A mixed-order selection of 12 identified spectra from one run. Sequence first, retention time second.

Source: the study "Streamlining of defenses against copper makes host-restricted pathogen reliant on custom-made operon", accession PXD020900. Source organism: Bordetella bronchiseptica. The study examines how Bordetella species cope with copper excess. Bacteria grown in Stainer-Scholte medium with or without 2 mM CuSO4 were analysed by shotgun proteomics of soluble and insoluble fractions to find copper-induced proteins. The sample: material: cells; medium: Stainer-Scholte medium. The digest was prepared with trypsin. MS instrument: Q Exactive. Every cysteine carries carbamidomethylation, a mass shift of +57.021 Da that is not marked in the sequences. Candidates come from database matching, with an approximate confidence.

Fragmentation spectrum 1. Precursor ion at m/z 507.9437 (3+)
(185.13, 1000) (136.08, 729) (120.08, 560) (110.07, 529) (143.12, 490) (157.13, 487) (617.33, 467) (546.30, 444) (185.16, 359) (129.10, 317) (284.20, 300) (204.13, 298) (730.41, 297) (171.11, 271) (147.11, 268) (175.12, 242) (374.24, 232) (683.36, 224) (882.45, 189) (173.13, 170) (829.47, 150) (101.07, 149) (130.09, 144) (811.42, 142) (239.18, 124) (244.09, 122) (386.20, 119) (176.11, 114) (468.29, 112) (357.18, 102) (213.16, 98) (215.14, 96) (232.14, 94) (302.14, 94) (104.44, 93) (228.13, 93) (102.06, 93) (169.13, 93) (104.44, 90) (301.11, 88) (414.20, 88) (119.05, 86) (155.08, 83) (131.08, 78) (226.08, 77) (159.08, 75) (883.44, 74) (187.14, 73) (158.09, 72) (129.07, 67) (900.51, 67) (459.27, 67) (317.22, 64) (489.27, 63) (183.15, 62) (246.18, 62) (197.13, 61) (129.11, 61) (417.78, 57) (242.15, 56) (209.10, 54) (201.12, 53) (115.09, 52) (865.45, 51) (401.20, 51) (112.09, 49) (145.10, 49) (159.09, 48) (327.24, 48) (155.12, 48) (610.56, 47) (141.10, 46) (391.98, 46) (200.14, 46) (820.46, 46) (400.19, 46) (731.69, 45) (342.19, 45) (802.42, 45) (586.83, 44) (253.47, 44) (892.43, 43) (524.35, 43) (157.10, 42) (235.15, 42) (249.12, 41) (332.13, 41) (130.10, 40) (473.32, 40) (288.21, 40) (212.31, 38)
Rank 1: LGIENLAQHSVQGR (prob. 99%)
Ions assigned:
m/z 101.07: imm Q
m/z 102.06: imm E
m/z 110.07: imm H
m/z 112.09: imm R-NH3
m/z 129.11: imm R
m/z 143.12: a2
m/z 158.09: y1-NH3
m/z 171.11: b2
m/z 175.12: y1
m/z 232.14: y2
m/z 284.20: b3
m/z 342.19: y6++
m/z 357.18: int IEN
m/z 414.20: int GIEN
m/z 459.27: y4
m/z 489.27: y9-H2O++
m/z 546.30: y5
m/z 683.36: y6
m/z 811.42: y7
m/z 882.45: y8
RT: 112.2 min

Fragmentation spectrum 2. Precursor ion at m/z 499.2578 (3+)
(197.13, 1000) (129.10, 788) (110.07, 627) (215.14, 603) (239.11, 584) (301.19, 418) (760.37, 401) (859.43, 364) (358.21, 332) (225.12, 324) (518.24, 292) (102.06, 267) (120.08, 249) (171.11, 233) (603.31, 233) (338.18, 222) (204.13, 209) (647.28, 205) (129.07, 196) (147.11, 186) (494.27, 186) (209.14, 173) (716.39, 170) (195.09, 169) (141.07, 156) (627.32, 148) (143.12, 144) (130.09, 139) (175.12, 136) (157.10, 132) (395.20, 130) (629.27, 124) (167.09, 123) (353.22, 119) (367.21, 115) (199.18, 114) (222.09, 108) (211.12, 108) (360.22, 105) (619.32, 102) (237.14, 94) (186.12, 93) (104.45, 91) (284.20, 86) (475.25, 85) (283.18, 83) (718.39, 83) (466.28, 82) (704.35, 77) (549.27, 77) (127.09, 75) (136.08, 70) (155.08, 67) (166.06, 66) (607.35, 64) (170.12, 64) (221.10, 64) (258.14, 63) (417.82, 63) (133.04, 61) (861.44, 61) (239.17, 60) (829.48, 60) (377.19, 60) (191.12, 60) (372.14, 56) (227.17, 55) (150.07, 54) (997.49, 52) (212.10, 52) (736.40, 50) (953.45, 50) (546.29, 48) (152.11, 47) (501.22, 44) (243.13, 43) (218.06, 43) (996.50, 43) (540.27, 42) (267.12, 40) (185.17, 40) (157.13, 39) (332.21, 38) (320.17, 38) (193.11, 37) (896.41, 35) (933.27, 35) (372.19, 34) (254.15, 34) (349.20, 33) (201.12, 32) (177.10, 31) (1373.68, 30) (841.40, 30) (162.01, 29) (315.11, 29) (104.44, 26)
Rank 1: ELGVTHVIECGPGK (prob. 99%)
Ions assigned:
m/z 102.06: a1
m/z 110.07: imm H
m/z 129.10: y1-H2O
m/z 130.09: y1-NH3
m/z 133.04: imm C(cam)
m/z 147.11: y1
m/z 186.12: y2-H2O
m/z 204.13: y2
m/z 212.10: int GPG
m/z 215.14: a2
m/z 225.12: b2-H2O
m/z 243.13: b2
m/z 258.14: int GVT
m/z 283.18: y3-H2O
m/z 301.19: y3
m/z 320.17: int VTH-H2O
m/z 338.18: int VTH
m/z 358.21: y4
m/z 395.20: int GVTH
m/z 501.22: y5-NH3
m/z 518.24: y5
m/z 540.27: y10-H2O++
m/z 549.27: y10++
m/z 619.32: b6-H2O
m/z 627.32: y12++
m/z 629.27: y6-H2O
m/z 647.28: y6
m/z 718.39: b7-H2O
m/z 736.40: b7
m/z 760.37: y7
m/z 859.43: y8
m/z 996.50: y9
RT: 107.3 min

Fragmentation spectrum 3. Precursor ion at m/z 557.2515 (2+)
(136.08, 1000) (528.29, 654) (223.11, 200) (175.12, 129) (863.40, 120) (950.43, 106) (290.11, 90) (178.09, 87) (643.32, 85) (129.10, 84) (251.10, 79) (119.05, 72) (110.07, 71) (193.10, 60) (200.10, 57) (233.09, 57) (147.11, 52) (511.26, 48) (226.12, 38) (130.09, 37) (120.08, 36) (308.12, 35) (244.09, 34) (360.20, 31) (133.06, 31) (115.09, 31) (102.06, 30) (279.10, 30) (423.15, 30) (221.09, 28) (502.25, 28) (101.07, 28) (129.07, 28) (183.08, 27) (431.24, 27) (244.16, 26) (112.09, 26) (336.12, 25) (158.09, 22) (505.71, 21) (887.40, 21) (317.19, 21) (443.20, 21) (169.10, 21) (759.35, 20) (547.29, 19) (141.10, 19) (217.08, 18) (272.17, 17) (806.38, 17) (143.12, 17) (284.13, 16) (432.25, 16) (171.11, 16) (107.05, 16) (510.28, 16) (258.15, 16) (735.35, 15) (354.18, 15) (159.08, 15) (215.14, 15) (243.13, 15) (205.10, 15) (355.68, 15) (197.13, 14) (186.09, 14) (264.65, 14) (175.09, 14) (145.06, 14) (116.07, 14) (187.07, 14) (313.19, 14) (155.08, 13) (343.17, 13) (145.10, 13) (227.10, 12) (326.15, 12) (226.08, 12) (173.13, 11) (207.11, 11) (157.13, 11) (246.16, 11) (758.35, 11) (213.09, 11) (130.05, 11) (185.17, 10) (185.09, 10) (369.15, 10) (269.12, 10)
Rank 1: YSGYDPAGQR (prob. 99%)
Ions assigned:
m/z 101.07: imm Q
m/z 112.09: imm R-NH3
m/z 129.07: int AG
m/z 136.08: imm Y
m/z 141.10: int PA-CO
m/z 145.06: int SG
m/z 158.09: y1-NH3
m/z 169.10: int PA
m/z 175.12: y1
m/z 185.09: int DP-CO
m/z 186.09: int GQ
m/z 193.10: int GY-CO
m/z 213.09: int DP
m/z 221.09: int GY
m/z 223.11: a2
m/z 226.12: int PAG
m/z 233.09: b2-H2O
m/z 251.10: b2
m/z 264.65: y5++
m/z 279.10: int YD
m/z 284.13: int DPA
m/z 290.11: b3-H2O
m/z 308.12: b3
m/z 336.12: int GYD
m/z 343.17: y3-NH3
m/z 354.18: int PAGQ
m/z 360.20: y3
m/z 423.15: int SGYD
m/z 431.24: y4
m/z 511.26: y5-NH3
m/z 528.29: y5
m/z 643.32: y6
m/z 806.38: y7
m/z 863.40: y8
m/z 950.43: y9
RT: 57.1 min

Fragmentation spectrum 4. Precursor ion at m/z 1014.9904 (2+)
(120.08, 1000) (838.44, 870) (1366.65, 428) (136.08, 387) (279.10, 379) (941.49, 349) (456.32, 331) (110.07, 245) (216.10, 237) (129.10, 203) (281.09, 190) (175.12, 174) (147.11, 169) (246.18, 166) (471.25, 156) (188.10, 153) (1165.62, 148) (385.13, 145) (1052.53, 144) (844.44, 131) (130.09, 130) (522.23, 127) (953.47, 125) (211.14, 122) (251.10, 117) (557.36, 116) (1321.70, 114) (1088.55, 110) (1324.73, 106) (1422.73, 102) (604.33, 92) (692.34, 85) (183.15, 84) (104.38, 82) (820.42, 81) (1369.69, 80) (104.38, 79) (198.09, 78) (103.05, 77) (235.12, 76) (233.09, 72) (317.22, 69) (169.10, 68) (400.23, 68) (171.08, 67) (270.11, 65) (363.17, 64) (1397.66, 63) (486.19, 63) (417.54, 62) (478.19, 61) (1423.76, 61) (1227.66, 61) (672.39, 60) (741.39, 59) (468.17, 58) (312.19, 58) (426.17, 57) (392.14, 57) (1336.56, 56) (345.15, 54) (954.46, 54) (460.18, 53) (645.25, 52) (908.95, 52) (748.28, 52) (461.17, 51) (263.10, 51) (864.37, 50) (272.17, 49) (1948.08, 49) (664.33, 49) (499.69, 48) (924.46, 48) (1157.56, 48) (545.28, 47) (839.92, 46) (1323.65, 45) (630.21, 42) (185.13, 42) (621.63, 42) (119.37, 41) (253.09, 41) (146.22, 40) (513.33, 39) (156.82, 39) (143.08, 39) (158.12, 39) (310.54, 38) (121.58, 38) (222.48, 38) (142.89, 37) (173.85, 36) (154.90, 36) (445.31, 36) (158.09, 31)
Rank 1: NTFDETGVLVDPHTADGIK (prob. 90%)
Ions assigned:
m/z 110.07: imm H
m/z 120.08: imm F
m/z 129.10: y1-H2O
m/z 130.09: y1-NH3
m/z 147.11: y1
m/z 188.10: a2
m/z 198.09: b2-H2O
m/z 216.10: b2
m/z 317.22: y3
m/z 345.15: b3-H2O
m/z 363.17: b3
m/z 392.14: int FDE
m/z 460.18: b4-H2O
m/z 461.17: b4-NH3
m/z 478.19: b4
m/z 522.23: int PHTAD
m/z 604.33: y6
m/z 741.39: y7
m/z 748.28: b7-NH3
m/z 820.42: y8-H2O
m/z 838.44: y8
m/z 864.37: b8
m/z 953.47: y9
m/z 1052.53: y10
m/z 1165.62: y11
m/z 1321.70: y13
RT: 157.2 min

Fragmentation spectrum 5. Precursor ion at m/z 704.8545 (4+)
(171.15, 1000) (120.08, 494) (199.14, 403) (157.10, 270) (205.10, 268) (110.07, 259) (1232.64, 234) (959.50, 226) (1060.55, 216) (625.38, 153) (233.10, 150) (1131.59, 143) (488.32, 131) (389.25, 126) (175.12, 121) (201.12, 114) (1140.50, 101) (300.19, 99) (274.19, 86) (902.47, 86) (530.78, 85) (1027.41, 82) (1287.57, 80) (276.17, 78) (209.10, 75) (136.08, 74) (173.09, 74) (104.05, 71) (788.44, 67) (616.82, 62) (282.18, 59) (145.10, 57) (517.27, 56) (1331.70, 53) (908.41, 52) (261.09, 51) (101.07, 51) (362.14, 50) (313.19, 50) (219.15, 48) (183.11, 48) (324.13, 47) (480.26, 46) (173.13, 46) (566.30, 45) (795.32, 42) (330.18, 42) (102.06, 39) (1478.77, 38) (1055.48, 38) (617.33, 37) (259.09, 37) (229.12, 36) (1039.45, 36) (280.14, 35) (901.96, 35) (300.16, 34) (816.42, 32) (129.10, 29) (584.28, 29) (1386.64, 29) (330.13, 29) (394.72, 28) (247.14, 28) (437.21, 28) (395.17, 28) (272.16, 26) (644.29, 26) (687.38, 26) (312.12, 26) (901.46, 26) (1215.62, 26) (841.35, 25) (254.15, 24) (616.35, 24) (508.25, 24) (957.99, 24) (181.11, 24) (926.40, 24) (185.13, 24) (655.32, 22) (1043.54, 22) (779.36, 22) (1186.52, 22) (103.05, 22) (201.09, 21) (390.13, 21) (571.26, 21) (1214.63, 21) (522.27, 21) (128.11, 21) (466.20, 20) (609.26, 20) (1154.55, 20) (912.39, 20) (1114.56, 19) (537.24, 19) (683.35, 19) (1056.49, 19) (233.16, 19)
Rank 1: VVTMEEAAAHADIFVTATGNYHVITR (prob. 99%)
Ions assigned:
m/z 102.06: imm E
m/z 104.05: imm M
m/z 110.07: imm H
m/z 120.08: imm F
m/z 136.08: imm Y
m/z 145.10: int TA-CO
m/z 171.15: a2
m/z 173.09: int TA
m/z 173.13: int VT-CO
m/z 175.12: y1
m/z 181.11: int AH-CO
m/z 183.11: int VT-H2O
m/z 199.14: b2
m/z 201.09: int EA
m/z 201.12: int VT
m/z 205.10: int TM-CO
m/z 209.10: int AH
m/z 219.15: int FV-CO
m/z 229.12: int DI
m/z 233.10: int TM
m/z 247.14: int FV
m/z 254.15: int VTA-H2O
m/z 259.09: int EE
m/z 261.09: int ME
m/z 272.16: int VTA
m/z 276.17: y2
m/z 280.14: int AAH
m/z 282.18: b3-H2O
m/z 300.16: int ADI
m/z 300.19: b3
m/z 312.12: int EEA-H2O
m/z 313.19: y5++
m/z 324.13: int HAD
m/z 330.13: int EEA
m/z 362.14: int TME
m/z 389.25: y3
m/z 390.13: int MEE
m/z 394.72: y6++
m/z 395.17: int AHAD
m/z 437.21: int HADI
m/z 488.32: y4
m/z 522.27: y9-NH3++
m/z 530.78: y9++
m/z 566.30: y10++
m/z 616.82: y11++
m/z 625.38: y5
m/z 655.32: y24++++
m/z 788.44: y6
m/z 902.47: y7
m/z 957.99: y17++
m/z 959.50: y8
m/z 1060.55: y9
m/z 1114.56: y10-NH3
m/z 1131.59: y10
m/z 1214.63: y11-H2O
m/z 1215.62: y11-NH3
m/z 1232.64: y11
m/z 1331.70: y12
m/z 1478.77: y13
RT: 185.5 min

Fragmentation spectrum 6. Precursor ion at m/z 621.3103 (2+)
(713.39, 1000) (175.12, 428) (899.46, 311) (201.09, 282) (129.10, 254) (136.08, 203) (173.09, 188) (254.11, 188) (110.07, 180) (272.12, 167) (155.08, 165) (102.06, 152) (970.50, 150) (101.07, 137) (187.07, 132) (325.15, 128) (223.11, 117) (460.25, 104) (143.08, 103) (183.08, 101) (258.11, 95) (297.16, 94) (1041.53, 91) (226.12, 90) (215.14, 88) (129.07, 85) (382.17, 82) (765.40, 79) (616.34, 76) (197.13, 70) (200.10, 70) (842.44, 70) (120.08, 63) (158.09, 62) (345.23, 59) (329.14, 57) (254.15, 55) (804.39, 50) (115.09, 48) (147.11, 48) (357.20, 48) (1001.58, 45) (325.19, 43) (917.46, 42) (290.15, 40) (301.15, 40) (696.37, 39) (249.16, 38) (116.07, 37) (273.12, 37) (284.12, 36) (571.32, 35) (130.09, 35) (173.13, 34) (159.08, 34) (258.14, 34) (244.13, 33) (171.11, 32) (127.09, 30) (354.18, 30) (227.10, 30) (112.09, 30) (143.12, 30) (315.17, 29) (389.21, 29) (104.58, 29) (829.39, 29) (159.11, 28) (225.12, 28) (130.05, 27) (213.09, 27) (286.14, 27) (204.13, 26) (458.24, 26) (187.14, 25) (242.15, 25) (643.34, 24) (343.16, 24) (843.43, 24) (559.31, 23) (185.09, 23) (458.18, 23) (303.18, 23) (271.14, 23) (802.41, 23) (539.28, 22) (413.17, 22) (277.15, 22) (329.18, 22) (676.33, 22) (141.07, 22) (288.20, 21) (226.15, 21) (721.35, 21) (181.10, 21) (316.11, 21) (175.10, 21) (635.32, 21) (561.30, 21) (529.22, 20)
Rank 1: EAAAGEPGVAVDR (prob. 99%)
Ions assigned:
m/z 101.07: int AG-CO
m/z 102.06: a1
m/z 112.09: imm R-NH3
m/z 115.09: int AA-CO
m/z 127.09: int PG-CO
m/z 129.07: int AG
m/z 143.08: int AA
m/z 143.12: int VA-CO
m/z 155.08: int PG
m/z 158.09: y1-NH3
m/z 159.08: int GE-CO
m/z 171.11: int VA
m/z 173.09: a2
m/z 175.12: y1
m/z 183.08: b2-H2O
m/z 187.07: int GE
m/z 200.10: int AAG
m/z 201.09: b2
m/z 227.10: int EP
m/z 244.13: a3
m/z 254.11: b3-H2O
m/z 254.15: int PGV
m/z 258.11: int AGE
m/z 271.14: int AAAG
m/z 272.12: b3
m/z 273.12: y2-NH3
m/z 284.12: int GEP
m/z 286.14: int AVD
m/z 290.15: y2
m/z 315.17: a4
m/z 325.15: b4-H2O
m/z 325.19: int PGVA
m/z 329.14: int AAGE
m/z 343.16: b4
m/z 357.20: y7++
m/z 382.17: b5-H2O
m/z 389.21: y3
m/z 460.25: y4
m/z 529.22: b6
m/z 539.28: int PGVAVD
m/z 616.34: y6
m/z 696.37: y7-NH3
m/z 713.39: y7
m/z 842.44: y8
m/z 899.46: y9
m/z 970.50: y10
m/z 1041.53: y11
RT: 69.6 min

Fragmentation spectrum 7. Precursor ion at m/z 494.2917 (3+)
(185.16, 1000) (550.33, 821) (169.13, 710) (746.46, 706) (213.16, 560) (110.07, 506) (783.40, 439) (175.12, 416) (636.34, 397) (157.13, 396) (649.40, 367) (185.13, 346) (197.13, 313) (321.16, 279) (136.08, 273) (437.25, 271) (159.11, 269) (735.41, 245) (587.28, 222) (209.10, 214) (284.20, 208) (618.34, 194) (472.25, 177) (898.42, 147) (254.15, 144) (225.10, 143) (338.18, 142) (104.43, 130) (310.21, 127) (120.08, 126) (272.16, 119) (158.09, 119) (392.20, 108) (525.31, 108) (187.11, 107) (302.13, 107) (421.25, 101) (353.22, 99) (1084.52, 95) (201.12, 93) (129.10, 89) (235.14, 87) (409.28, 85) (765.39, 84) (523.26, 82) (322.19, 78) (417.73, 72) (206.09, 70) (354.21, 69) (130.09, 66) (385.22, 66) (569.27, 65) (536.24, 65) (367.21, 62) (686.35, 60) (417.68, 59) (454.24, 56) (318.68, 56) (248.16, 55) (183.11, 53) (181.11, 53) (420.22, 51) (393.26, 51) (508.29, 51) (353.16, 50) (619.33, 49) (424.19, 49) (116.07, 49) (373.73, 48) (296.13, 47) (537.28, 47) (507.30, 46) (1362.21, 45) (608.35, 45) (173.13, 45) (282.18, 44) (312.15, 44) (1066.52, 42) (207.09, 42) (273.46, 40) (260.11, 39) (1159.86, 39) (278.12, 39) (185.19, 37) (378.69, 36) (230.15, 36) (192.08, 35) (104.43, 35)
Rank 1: VLAHSQVPVLVYR (prob. 99%)
Ions assigned:
m/z 110.07: imm H
m/z 136.08: imm Y
m/z 157.13: int LA-CO
m/z 158.09: y1-NH3
m/z 169.13: int VP-CO
m/z 175.12: y1
m/z 181.11: int AH-CO
m/z 185.13: int LA
m/z 185.16: a2
m/z 197.13: int VP
m/z 207.09: int HS-H2O
m/z 209.10: int AH
m/z 213.16: b2
m/z 225.10: int HS
m/z 278.12: int AHS-H2O
m/z 284.20: b3
m/z 296.13: int AHS
m/z 310.21: int PVL
m/z 318.68: b6++
m/z 321.16: y2-NH3
m/z 322.19: int LAH
m/z 338.18: y2
m/z 353.16: int HSQ
m/z 373.73: y6++
m/z 393.26: a4
m/z 409.28: int VPVL
m/z 420.22: y3-NH3
m/z 421.25: b4
m/z 424.19: int AHSQ
m/z 437.25: y3
m/z 508.29: b5
m/z 550.33: y4
m/z 608.35: a6
m/z 618.34: b6-H2O
m/z 636.34: b6
m/z 649.40: y5
m/z 735.41: b7
m/z 746.46: y6
Probably mixed in: VLALSVDPVDSHTK [z=3] - y2 248.16, y3 385.22, y4 472.25, y5 587.28, y6 686.35, y7 783.40, y8 898.42, y10 1084.52
RT: 125.5 min

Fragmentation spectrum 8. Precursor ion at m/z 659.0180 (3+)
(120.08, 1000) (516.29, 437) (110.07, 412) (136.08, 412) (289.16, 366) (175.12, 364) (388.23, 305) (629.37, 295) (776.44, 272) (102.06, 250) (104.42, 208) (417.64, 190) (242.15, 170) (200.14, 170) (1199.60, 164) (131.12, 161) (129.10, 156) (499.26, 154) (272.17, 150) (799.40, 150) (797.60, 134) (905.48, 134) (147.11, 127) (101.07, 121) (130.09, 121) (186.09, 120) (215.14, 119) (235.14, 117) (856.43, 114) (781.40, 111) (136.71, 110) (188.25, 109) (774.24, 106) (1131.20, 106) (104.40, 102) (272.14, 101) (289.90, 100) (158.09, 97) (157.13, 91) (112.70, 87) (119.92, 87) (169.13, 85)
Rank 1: VYQTHGIGTLEFLQVGGR (prob. 99%)
Ions assigned:
m/z 101.07: imm Q
m/z 102.06: imm E
m/z 110.07: imm H
m/z 120.08: imm F
m/z 136.08: imm Y
m/z 158.09: y1-NH3
m/z 175.12: y1
m/z 215.14: int TL
m/z 235.14: a2
m/z 242.15: int LQ
m/z 272.14: y3-NH3
m/z 289.16: y3
m/z 388.23: y4
m/z 499.26: y5-NH3
m/z 516.29: y5
m/z 629.37: y6
m/z 776.44: y7
m/z 781.40: b7-H2O
m/z 799.40: b7
m/z 856.43: b8
m/z 905.48: y8
m/z 1199.60: b11
RT: 180.5 min

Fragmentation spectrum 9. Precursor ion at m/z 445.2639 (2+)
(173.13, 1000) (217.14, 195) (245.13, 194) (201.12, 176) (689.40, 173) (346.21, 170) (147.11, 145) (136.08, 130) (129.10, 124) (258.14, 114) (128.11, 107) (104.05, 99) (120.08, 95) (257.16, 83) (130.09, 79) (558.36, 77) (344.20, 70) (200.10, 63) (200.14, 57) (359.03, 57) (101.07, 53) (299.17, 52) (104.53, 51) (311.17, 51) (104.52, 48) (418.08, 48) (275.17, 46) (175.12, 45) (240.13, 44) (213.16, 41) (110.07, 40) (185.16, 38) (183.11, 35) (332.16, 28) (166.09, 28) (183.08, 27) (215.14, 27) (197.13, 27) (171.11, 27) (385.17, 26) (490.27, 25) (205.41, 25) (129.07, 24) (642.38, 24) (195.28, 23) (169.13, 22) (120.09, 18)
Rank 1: SIMLVAQK (prob. 99%)
Ions assigned:
m/z 101.07: imm Q
m/z 104.05: imm M
m/z 129.10: y1-H2O
m/z 130.09: y1-NH3
m/z 147.11: y1
m/z 171.11: int VA
m/z 173.13: a2
m/z 183.11: b2-H2O
m/z 185.16: int LV-CO
m/z 200.10: int AQ
m/z 201.12: b2
m/z 213.16: int LV
m/z 217.14: int IM-CO
m/z 245.13: int IM
m/z 257.16: y2-H2O
m/z 258.14: y2-NH3
m/z 275.17: y2
m/z 299.17: int VAQ
m/z 332.16: b3
m/z 344.20: int MLV
m/z 346.21: y3
m/z 558.36: y5
m/z 689.40: y6
RT: 91.3 min

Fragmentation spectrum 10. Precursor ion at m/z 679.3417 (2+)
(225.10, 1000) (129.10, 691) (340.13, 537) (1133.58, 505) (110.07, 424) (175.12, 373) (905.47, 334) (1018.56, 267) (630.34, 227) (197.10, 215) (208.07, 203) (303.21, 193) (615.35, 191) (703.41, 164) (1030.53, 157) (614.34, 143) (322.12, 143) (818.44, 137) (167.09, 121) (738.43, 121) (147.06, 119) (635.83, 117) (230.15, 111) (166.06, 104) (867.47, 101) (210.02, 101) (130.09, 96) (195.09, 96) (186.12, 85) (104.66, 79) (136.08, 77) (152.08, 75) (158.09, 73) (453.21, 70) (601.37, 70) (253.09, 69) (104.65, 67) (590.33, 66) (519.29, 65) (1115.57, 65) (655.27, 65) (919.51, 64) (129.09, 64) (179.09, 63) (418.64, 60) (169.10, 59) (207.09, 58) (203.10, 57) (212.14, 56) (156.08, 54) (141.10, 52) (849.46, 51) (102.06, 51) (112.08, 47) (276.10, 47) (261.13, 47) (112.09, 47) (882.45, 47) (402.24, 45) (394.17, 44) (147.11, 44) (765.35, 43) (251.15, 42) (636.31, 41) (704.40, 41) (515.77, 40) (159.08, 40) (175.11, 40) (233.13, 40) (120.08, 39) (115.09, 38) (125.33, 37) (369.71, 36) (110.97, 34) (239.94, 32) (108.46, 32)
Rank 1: SHDLSDLASEKR (prob. 99%)
Ions assigned:
m/z 102.06: imm E
m/z 110.07: imm H
m/z 112.09: imm R-NH3
m/z 158.09: y1-NH3
m/z 159.08: int AS
m/z 175.12: y1
m/z 197.10: a2
m/z 207.09: b2-H2O
m/z 225.10: b2
m/z 253.09: int HD
m/z 303.21: y2
m/z 322.12: b3-H2O
m/z 340.13: b3
m/z 453.21: b4
m/z 519.29: y4
m/z 590.33: y5
m/z 635.83: y11++
m/z 655.27: b6
m/z 703.41: y6
m/z 818.44: y7
m/z 905.47: y8
m/z 1018.56: y9
m/z 1115.57: y10-H2O
m/z 1133.58: y10
RT: 54.3 min

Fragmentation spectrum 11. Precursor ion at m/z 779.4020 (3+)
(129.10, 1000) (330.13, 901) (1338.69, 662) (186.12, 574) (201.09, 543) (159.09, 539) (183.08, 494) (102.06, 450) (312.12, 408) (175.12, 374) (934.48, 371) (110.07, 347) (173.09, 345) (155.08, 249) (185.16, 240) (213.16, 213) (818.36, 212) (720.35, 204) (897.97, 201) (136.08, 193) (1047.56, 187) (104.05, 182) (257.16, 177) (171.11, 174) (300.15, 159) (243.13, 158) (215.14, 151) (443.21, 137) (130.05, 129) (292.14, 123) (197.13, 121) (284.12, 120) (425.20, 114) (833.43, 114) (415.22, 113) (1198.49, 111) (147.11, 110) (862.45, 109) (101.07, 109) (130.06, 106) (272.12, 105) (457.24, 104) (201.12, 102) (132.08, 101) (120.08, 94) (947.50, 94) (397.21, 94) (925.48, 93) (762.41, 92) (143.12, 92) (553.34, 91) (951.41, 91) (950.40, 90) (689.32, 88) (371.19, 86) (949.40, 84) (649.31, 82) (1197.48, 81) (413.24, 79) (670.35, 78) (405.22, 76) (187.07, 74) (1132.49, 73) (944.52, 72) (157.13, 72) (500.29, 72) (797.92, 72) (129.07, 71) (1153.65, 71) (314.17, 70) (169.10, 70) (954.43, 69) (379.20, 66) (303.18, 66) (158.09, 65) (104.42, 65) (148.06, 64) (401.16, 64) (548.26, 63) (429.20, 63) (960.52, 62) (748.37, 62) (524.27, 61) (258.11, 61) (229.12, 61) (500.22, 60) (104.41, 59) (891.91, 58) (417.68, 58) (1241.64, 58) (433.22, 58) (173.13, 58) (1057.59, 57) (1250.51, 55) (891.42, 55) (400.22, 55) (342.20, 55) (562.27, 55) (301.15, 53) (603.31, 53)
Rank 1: EAEIVAEAGKPGHITIATNMAGR (prob. 99%)
Ions assigned:
m/z 101.07: int AG-CO
m/z 102.06: a1
m/z 104.05: imm M
m/z 110.07: imm H
m/z 129.07: int AG
m/z 143.12: int VA-CO
m/z 155.08: int PG
m/z 158.09: y1-NH3
m/z 171.11: int VA
m/z 173.09: a2
m/z 175.12: y1
m/z 183.08: b2-H2O
m/z 185.16: int IV-CO
m/z 186.12: int GK
m/z 197.13: int IT-H2O
m/z 201.09: b2
m/z 213.16: int IV
m/z 215.14: int IT
m/z 243.13: int EI
m/z 257.16: int AGK
m/z 258.11: int EAG
m/z 272.12: int AEA
m/z 292.14: int PGH
m/z 300.15: int VAE
m/z 303.18: y3
m/z 312.12: b3-H2O
m/z 314.17: int AEI
m/z 330.13: b3
m/z 342.20: int EIV
m/z 371.19: int VAEA
m/z 405.22: int PGHI
m/z 413.24: int AEIV
m/z 415.22: a4
m/z 425.20: b4-H2O
m/z 443.21: b4
m/z 524.27: b5-H2O
m/z 548.26: y5
m/z 649.31: y6
m/z 720.35: y7
m/z 762.41: y15++
m/z 833.43: y8
m/z 862.45: y17++
m/z 897.97: y18++
m/z 934.48: y9
m/z 947.50: y19++
m/z 1047.56: y10
m/z 1241.64: y12
m/z 1338.69: y13
RT: 130.3 min

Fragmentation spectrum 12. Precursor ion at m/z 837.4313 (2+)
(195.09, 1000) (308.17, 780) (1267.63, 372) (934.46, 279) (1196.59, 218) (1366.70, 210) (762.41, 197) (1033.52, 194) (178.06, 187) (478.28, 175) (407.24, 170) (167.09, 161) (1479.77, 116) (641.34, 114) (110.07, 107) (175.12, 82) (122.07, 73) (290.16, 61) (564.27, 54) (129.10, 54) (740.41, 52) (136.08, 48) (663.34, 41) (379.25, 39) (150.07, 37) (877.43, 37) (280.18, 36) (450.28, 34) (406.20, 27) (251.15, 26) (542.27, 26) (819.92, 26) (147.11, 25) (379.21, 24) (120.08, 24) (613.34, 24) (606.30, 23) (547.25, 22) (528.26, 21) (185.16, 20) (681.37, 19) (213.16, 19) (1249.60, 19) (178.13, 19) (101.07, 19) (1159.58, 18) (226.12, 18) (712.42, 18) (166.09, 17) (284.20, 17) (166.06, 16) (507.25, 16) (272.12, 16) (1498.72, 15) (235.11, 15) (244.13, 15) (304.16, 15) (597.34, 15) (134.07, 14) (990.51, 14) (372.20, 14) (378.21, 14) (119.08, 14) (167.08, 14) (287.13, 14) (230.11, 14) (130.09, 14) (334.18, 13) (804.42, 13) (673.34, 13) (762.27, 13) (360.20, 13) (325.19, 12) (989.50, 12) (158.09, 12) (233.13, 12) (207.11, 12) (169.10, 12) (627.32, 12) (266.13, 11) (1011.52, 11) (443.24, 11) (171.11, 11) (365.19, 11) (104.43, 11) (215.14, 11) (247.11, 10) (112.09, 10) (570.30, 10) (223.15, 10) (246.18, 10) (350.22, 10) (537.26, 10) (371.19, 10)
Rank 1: GHLVAYVGDVVGTGSSR (prob. 99%)
Ions assigned:
m/z 110.07: imm H
m/z 112.09: imm R-NH3
m/z 136.08: imm Y
m/z 158.09: y1-NH3
m/z 167.09: a2
m/z 171.11: int VA
m/z 175.12: y1
m/z 185.16: int LV-CO
m/z 195.09: b2
m/z 207.11: int AY-CO
m/z 213.16: int LV
m/z 223.15: int HL-CO
m/z 235.11: int AY
m/z 251.15: int HL
m/z 272.12: int VGD
m/z 280.18: a3
m/z 284.20: int LVA
m/z 290.16: b3-H2O
m/z 308.17: b3
m/z 334.18: int VAY
m/z 350.22: int HLV
m/z 371.19: int VGDV
m/z 406.20: y4
m/z 407.24: b4
m/z 450.28: a5
m/z 478.28: b5
m/z 507.25: y5
m/z 547.25: y6-NH3
m/z 564.27: y6
m/z 613.34: a6
m/z 641.34: b6
m/z 663.34: y7
m/z 712.42: a7
m/z 740.41: b7
m/z 762.41: y8
m/z 877.43: y9
m/z 934.46: y10
m/z 1011.52: b10
m/z 1033.52: y11
m/z 1196.59: y12
m/z 1267.63: y13
m/z 1366.70: y14
m/z 1479.77: y15
RT: 129.3 min